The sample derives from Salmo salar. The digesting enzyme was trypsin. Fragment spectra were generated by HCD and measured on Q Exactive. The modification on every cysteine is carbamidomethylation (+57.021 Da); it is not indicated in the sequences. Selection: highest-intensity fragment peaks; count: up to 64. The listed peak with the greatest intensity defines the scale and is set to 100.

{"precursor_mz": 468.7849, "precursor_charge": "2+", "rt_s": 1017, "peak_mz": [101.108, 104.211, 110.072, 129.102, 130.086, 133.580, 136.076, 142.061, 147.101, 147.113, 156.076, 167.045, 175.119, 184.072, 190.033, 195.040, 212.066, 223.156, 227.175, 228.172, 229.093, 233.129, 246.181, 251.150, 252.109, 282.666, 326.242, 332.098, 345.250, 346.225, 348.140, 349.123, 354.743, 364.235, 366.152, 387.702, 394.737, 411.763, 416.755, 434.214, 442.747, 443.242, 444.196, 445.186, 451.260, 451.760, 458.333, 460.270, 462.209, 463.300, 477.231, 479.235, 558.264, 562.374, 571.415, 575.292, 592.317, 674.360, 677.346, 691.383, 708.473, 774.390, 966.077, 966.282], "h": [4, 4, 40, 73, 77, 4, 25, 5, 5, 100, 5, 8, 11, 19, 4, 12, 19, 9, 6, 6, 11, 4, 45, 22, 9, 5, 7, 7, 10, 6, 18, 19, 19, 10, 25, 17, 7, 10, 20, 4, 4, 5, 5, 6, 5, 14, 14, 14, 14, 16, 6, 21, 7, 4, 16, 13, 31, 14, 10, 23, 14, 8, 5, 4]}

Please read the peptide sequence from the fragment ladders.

Precursor at m/z 468.7849 and 2+, hence neutral mass 935.555 Da.

y ladder, read from the C-terminal end, beginning with water plus a proton (19.018):
y1 147.113: +128.095 = K
y2 246.181: +99.068 = V
y3 345.250: +99.069 = V
y4 458.333: +113.083 = L/I
y5 571.415: +113.082 = L/I
y6 708.473: +137.058 = H
Step from the last y ion to MH+: 228.09 = possibly M + P, or N + N (order not shown)

b series, reading in from the N-terminus, initial value a proton (1.007):
b2 229.093: +228.086 = possibly M + P, or N + N (order not shown)
b3 366.152: +137.059 = H
b4 479.235: +113.083 = L/I
b5 592.317: +113.082 = L/I
b6 691.383: +99.066 = V
Step from the final b ion to the whole peptide (MH+ - H2O): 227.17 = possibly K + V (order not shown)

From these steps alone: (228.086 Da)HLLVVK. Read L as L or I.

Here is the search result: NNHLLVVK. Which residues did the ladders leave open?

228.086: NN, 228.086 by calculation
Total: 935.555 Da calculated, 935.555 Da from the precursor.

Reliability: confident
Peaks accounted for:
mz,ion
101.108,imm K
110.072,imm H
129.102,y(1)-H2O
130.086,y(1)-NH3
147.113,y(1)
212.066,b(2)-NH3
223.156,internal HL-CO
227.175,internal LL
228.172,y(2)-H2O
229.093,b(2)
246.181,y(2)
251.150,internal HL
252.109,internal NH
326.242,internal LLV
345.250,y(3)
346.225,y(6)-NH3++
348.140,b(3)-H2O
349.123,b(3)-NH3
354.743,y(6)++
364.235,internal HLL
366.152,b(3)
411.763,y(7)++
458.333,y(4)
460.270,p-NH3++
462.209,b(4)-NH3
463.300,internal HLLV
479.235,b(4)
571.415,y(5)
575.292,b(5)-NH3
592.317,b(5)
674.360,b(6)-NH3
691.383,b(6)
708.473,y(6)